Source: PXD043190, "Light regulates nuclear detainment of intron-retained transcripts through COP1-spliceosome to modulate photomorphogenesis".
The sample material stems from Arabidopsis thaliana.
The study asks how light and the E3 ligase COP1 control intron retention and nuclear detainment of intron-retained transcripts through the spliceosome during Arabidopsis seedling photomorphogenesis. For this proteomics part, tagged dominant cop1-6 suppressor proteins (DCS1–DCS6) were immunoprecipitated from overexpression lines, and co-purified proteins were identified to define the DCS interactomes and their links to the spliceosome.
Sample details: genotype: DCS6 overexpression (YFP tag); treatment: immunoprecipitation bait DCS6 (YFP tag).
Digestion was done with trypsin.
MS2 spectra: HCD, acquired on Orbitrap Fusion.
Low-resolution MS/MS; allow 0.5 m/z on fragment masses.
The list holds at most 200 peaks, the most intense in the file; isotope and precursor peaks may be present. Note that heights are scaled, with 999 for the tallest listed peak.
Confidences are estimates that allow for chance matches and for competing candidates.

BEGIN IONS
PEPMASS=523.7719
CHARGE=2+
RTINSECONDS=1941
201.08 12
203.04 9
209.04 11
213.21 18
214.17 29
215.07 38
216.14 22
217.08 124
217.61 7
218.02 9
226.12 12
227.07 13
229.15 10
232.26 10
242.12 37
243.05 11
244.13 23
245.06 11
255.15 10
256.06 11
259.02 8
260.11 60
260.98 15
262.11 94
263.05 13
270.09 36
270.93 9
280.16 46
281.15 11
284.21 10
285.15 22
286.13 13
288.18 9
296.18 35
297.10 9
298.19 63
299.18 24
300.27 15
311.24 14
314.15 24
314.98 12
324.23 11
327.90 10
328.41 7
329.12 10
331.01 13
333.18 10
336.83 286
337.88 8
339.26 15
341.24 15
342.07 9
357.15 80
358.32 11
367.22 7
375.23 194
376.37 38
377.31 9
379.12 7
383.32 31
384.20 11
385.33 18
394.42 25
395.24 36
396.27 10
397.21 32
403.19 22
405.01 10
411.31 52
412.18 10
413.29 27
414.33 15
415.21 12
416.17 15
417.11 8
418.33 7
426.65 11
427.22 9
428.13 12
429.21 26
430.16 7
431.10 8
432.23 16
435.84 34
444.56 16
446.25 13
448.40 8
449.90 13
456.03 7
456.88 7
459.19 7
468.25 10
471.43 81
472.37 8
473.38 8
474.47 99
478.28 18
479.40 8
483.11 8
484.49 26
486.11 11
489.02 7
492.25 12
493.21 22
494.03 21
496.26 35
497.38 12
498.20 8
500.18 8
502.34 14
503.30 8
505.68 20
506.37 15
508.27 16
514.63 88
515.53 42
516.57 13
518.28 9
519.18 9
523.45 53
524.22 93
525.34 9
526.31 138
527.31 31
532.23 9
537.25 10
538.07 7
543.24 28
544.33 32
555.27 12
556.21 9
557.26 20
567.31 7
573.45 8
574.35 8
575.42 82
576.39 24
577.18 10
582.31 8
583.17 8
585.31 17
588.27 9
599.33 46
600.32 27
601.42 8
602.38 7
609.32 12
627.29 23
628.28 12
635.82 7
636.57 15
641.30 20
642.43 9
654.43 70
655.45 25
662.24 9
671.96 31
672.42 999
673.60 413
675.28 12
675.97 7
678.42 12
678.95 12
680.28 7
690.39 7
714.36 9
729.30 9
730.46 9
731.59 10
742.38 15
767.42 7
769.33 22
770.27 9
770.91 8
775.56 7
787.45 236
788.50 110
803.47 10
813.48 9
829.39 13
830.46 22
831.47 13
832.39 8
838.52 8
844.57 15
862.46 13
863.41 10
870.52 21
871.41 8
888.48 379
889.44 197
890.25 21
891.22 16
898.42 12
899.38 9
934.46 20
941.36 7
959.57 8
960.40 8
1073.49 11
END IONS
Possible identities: {"SATDPTVLDK": "confident"}
Modifications: none
Calculated monoisotopic mass: 1045.5292 Da
Precursor error: +0.1 ppm
Cleavages seen: 6 of 9
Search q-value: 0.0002
Species: Arabidopsis thaliana
Measured neutral mass: 1045.529 Da
Cleavage: one end was not made by the enzyme
Explained peaks:
* 242.12 = b3-H2O
* 244.13 = y2-H2O
* 260.11 = b3
* 262.11 = y2
* 336.83 = y6++
* 375.23 = b4 or y3
* 471.43 = y9-H2O++
* 474.47 = y4
* 514.63 = prec-H2O++
* 557.26 = y5-H2O
* 575.42 = y5
* 576.39 = y5 13C
* 672.42 = y6
* 673.60 = y6 13C
* 787.45 = y7
* 788.50 = y7 13C
* 870.52 = y8-H2O
* 871.41 = y8-H2O 13C
* 888.48 = y8
* 889.44 = y8 13C